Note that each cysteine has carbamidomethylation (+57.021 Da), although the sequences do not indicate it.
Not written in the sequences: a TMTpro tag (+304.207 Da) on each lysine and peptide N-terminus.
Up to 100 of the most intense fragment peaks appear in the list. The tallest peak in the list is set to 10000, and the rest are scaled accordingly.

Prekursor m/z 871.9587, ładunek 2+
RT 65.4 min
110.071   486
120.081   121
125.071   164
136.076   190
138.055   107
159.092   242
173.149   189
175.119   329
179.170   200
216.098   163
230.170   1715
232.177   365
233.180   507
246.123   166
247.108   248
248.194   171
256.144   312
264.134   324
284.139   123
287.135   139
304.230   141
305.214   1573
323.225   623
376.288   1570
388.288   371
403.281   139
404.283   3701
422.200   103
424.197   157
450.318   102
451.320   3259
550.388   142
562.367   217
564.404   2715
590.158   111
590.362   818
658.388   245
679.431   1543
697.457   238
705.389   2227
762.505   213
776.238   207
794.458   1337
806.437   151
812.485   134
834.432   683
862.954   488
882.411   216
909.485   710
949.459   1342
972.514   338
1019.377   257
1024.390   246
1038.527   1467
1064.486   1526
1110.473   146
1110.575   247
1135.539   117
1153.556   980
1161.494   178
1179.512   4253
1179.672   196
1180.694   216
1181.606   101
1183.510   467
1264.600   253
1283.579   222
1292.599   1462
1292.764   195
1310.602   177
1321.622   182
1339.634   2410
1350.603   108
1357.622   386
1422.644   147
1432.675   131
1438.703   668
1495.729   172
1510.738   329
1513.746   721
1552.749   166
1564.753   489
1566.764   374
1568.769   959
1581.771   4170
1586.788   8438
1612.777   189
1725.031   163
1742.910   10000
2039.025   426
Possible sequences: {"VWDEDDDIK": 0.99}
Modified residues: only the fixed ones
Molecular formula: C65[13C]14H121N13[15N]4O26
Calculated mass: 1741.9020 Da
Precursor mass error: +0.5 ppm
Bonds covered: 8 of 8
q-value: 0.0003
Matched peaks: 451.320 y1 | 564.404 y2 | 679.431 y3 | 794.458 y4 | 909.485 y5 | 1038.527 y6 | 1153.556 y7 | 1339.634 y8 | 404.283 b1 | 590.362 b2 | 705.389 b3 | 834.432 b4 | 949.459 b5 | 1064.486 b6 | 1179.512 b7 | 1292.599 b8 | 1135.539 y7-H2O | 1321.622 y8-H2O | 1161.494 b7-H2O | 376.288 a1 | 562.367 a2 | 806.437 a4 | 1264.600 a8 | 862.954 p-H2O²⁺ | 1742.910 p | 159.092 immonium W | 305.214 intact tag

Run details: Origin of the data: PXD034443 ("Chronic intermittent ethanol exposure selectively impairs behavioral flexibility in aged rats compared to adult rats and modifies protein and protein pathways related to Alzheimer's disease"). The sample is from Rattus norvegicus. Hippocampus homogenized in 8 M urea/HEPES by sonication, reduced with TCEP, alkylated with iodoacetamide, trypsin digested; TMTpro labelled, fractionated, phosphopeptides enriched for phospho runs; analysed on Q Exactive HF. Recorded for this sample: material: hippocampus; time: young adult (8 weeks old at start); tmt mix: ethanol gavage and water gavage rats; fraction: 15. Proteolysis was carried out with trypsin. Instrument for these spectra: Q Exactive HF.